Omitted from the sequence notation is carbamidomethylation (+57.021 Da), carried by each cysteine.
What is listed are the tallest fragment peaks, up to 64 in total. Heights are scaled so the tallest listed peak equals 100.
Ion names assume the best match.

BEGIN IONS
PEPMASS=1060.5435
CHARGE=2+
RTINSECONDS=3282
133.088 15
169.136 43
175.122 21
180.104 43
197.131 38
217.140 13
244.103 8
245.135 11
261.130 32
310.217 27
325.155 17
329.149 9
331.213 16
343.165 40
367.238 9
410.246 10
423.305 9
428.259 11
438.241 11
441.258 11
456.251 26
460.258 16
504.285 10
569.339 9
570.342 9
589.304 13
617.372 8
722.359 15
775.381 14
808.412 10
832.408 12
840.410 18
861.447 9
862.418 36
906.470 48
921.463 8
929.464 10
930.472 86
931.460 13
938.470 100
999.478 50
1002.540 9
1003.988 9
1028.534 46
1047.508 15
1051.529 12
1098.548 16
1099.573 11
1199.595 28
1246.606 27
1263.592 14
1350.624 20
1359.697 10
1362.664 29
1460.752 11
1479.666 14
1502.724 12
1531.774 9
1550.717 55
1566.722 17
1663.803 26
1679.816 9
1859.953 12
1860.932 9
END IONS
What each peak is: 175.12 [y1], 197.13 [b2-CH4SO], 261.13 [b2], 310.22 [internal PVL], 331.21 [y3], 367.24 [internal PVLG], 460.26 [y4], 570.34 [b5], 589.30 [y5], 775.38 [y6], 832.41 [y14^2+], 862.42 [y7], 921.46 [b8], 930.47 [y16^2+], 999.48 [y8], 1003.99 [y17^2+], 1028.53 [precursor-CH4SO^2+], 1051.53 [precursor-H2O^2+], 1098.55 [y9], 1199.60 [y10], 1362.66 [y11], 1531.77 [b13], 1550.72 [y13], 1663.80 [y14], 1859.95 [y16]
Rank 1: LM[Oxidation]PVLGMYTVHSWEEGVR - fair, 80%; LMPVLGM[Oxidation]YTVHSWEEGVR - speculative, 10%
Protein's organism: Brochothrix thermosphacta
Observed mass: 2119.072 Da
Apparently also in the isolation window: EVNILAESSEADEDIELSR (2+, m/z 1060.01): 343.17 [b3], 456.25 [b4], 504.29 [y4], 569.34 [b5], 617.37 [y5], 861.45 [y7], 1047.51 [y9], 1263.59 [y11], 1350.62 [y12], 1479.67 [y13]

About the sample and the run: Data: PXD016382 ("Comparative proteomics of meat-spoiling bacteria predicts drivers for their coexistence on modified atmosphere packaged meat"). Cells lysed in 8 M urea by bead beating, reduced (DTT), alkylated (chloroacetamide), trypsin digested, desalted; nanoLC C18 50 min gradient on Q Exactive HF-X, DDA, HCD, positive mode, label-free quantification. Recorded for this sample: material: bacterial cells; medium: meat simulation medium; time: exponential growth phase. The proteins underwent trypsin digestion. Instrument: Q Exactive HF-X, HCD.